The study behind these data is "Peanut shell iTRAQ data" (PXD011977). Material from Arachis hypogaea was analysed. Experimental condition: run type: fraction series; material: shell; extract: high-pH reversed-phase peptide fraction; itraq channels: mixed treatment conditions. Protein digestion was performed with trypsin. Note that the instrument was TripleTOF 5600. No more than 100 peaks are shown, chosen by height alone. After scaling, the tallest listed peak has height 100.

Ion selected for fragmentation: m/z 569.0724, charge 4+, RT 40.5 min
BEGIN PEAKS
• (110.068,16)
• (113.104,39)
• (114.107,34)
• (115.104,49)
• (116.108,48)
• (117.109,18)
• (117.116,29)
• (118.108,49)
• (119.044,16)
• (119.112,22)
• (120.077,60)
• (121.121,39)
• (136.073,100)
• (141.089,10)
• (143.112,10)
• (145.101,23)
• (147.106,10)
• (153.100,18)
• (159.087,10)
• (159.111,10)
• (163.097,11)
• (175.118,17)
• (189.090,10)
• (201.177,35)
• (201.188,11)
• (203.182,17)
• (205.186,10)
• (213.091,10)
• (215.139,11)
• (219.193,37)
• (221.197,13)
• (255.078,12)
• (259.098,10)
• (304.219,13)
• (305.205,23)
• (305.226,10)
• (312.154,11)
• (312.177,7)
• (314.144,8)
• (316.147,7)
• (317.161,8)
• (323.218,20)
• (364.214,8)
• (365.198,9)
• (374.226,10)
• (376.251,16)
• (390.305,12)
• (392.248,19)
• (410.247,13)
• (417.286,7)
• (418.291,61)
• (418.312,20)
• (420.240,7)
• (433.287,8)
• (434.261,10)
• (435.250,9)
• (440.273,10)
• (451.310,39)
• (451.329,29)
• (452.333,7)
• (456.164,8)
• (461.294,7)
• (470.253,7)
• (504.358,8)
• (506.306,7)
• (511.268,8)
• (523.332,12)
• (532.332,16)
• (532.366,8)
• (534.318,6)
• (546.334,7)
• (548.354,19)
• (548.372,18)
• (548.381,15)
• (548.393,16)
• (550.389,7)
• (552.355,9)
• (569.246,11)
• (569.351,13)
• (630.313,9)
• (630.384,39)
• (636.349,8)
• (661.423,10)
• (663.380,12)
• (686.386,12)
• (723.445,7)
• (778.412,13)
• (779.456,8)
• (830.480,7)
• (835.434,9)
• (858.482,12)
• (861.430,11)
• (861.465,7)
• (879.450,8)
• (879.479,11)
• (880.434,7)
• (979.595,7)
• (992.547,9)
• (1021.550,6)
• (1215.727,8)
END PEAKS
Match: [iTRAQ8plex]-INMDTIQIESLYPK[iTRAQ8plex] (very high, 99%)
PTMs: an iTRAQ 8-plex tag on the N-terminus and an iTRAQ 8-plex tag on K14; Chemical formula: C88[13C]14H169N23[15N]2O30S; Calculated monoisotopic mass: 2272.2598 Da; Matched intensity: 38%; Backbone bonds with an ion: 8 of 13; Order taken from the database: Q7-Y12
Fragment ions: 136.073: Imm-Y; 418.291: b1; 115.104: reporter ion; 118.108: reporter ion; 116.108: reporter ion; 451.310: y1; 113.104: reporter ion; 121.121: reporter ion; 114.107: reporter ion; 117.116: reporter ion; 119.112: reporter ion; 117.109: reporter ion; 548.372: y2; 532.332: b2; 778.412: b4; 390.305: a1; 663.380: b3; 861.430: b5-18; 992.547: b6; 879.450: b5